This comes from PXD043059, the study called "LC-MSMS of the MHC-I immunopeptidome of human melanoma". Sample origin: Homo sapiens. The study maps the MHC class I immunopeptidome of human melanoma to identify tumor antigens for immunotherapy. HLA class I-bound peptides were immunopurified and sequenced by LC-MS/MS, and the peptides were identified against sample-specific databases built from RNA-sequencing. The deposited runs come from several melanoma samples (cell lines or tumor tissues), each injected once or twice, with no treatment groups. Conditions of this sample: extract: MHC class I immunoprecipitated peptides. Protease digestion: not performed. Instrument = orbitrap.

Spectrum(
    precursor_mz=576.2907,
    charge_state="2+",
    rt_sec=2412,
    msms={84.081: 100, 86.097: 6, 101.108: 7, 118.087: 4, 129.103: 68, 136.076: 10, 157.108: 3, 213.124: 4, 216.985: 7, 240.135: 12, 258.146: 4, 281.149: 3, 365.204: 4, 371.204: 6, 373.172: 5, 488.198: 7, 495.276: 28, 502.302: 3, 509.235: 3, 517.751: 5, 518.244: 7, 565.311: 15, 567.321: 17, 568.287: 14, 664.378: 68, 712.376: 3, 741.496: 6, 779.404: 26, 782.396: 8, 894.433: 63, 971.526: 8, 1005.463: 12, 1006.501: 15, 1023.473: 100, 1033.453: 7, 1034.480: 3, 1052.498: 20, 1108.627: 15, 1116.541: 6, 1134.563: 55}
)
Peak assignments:
mz,ion
84.08,Imm-K-NH3
101.11,a1
118.09,y1
136.08,Imm-Y
240.14,b2-H2O
258.15,b2
281.15,y2
371.20,DVR internal
373.17,b3
488.20,b4
509.24,b8-NH3++
517.75,b8++
565.31,y4
664.38,y5
779.40,y6
894.43,y7
1005.46,y8-H2O
1006.50,a8
1023.47,y8
1034.48,b8
Suggested sequence: KEDDVRQYV
Est. probability: 99%
Mods: none
Elemental formula: C49H78N14O18
Precursor mass error: +4.3 ppm
Share of listed intensity explained: 62%
Bond coverage: 7 of 8
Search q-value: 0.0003
Species: Homo sapiens
Measured neutral mass: 1150.567 Da